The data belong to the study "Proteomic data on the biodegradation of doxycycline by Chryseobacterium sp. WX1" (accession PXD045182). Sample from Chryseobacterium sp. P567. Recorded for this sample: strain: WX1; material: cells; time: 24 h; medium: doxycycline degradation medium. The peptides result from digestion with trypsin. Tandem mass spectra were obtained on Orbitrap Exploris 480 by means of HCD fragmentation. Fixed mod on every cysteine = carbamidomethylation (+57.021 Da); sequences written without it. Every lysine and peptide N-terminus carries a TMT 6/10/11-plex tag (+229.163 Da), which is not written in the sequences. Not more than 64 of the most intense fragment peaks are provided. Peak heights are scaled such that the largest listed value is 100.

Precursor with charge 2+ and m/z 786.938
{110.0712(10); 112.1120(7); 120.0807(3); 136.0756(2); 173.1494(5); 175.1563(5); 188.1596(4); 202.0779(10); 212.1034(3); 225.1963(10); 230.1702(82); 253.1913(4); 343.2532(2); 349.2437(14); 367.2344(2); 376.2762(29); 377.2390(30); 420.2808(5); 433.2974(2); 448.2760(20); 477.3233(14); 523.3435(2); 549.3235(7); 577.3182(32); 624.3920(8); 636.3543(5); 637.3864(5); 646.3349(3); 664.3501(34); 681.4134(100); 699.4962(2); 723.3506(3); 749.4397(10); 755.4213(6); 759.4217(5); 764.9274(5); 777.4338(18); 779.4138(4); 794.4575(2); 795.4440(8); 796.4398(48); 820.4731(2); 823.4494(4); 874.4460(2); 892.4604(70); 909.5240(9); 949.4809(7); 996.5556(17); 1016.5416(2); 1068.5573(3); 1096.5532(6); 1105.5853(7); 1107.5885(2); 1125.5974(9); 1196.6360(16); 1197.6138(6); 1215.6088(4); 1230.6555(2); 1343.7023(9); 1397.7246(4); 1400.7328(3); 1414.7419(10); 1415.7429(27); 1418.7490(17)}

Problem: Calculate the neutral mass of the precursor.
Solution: (m/z − 1.00728) × 2 = 1571.861 Da.

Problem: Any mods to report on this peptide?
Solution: Yes. On the peptide: deamidation on N6.

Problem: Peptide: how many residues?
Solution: Its length is 10 residues.

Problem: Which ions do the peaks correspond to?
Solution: y1 at 376.2762 | y2 at 477.3233 | y3 at 624.3920 | y4 at 681.4134 | y5 at 796.4398 | y6 at 909.5240 | y7 at 996.5556 | y8 at 1125.5974 | y9 at 1196.6360 | b1 at 377.2390 | b2 at 448.2760 | b3 at 577.3182 | b4 at 664.3501 | b5 at 777.4338 | b6 at 892.4604 | b7 at 949.4809 | b8 at 1096.5532 | y5-17 at 779.4138 | y8-18 at 1107.5885 | b4-18 at 646.3349 | b5-18 at 759.4217 | b6-18 at 874.4460 | a1 at 349.2437 | a2 at 420.2808 | a3 at 549.3235 | a4 at 636.3543 | a5 at 749.4397 | a8 at 1068.5573 | immonium F at 120.0807 | intact tag at 230.1702

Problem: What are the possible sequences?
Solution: FAESLN(+0.98)GFTK, probability 0.99

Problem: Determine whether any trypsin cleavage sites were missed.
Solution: The peptide contains none.